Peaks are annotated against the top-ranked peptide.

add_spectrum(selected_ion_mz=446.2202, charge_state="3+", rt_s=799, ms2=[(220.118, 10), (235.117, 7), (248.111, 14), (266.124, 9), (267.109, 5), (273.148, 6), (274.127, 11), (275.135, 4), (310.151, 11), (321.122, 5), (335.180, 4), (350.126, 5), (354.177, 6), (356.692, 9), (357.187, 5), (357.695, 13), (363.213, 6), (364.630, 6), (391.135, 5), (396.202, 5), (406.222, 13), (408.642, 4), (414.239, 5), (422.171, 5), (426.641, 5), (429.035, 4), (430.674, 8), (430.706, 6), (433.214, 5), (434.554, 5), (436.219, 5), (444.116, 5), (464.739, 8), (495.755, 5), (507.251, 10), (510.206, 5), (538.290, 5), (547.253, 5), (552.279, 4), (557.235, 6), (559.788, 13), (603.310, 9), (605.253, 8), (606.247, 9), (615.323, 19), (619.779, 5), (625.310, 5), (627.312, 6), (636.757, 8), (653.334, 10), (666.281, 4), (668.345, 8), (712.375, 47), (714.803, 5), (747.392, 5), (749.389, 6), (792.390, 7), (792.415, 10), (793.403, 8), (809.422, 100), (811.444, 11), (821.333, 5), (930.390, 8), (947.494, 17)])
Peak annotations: y5 = 615.32; y6 +P = 712.38; y6 2+ = 356.69; y7 +P = 809.42; y10 2+ +ATH = 559.79; y11 2+ +M = 625.31; y3-NH3 = 396.20; y7-NH3 = 792.39; y8-H2O 2+ = 464.74; b5-H2O = 510.21; int ATH = 310.15
Call: SMATHPPTTTHR [0.90]
Mods: none
Chemical formula: C55H89N19O18S
Theoretical neutral mass: 1335.6354 Da
Precursor mass error: +2.5 ppm
Intensity explained: 38%
Backbone bonds with an ion: 5 of 11
Protein's organism: Caulobacter vibrioides

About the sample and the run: The sample was prepared from Caulobacter vibrioides NA1000. Recorded for this sample: strain: NA1000; material: whole cells. The protein sample was treated with trypsin for digestion. Recorded on timsTOF Pro.